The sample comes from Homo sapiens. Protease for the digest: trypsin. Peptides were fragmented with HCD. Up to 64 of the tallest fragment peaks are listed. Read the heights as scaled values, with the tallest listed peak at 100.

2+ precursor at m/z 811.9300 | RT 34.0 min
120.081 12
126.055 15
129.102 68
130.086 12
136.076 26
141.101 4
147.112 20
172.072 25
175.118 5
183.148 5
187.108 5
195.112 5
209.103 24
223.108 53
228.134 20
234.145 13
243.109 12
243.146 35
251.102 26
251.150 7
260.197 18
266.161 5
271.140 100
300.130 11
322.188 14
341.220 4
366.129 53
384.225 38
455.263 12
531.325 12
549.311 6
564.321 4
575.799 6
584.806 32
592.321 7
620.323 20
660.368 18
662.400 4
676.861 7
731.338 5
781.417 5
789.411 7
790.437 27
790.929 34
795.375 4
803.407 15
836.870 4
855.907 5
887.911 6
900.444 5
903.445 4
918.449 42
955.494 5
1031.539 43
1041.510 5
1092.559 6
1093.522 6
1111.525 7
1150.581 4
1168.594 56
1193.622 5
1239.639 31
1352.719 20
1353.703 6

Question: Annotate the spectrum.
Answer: y1 (147.112); y2 (260.197); y4 (531.325); y5 (660.368); y6 (789.411); y7 (918.449); y8 (1031.539); y9 (1168.594); y9(2+) (584.806); y10 (1239.639); y10(2+) (620.323); y11 (1352.719); y11(2+) (676.861); b2 (172.072); b3 (271.140); b4 (384.225); b5 (455.263); b6 (592.321); y1-18 (129.102); y1-17 (130.086); y7-18 (900.444); y9-18 (1150.581); y9-18(2+) (575.799); a3 (243.146); precursor-17(2+) (803.407); AH internal (209.103); HL internal (251.150); LAH internal (322.188); GVLA internal (341.220)

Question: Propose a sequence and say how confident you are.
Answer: {"(+43.01)-AGVLAHLEEERDLK": 0.99}

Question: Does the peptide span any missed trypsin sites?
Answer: Yes, 1: after R11.

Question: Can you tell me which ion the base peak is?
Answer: m/z: 271.140 | Ion: b3 | Description: the first 3 residues (AGV), charge 1+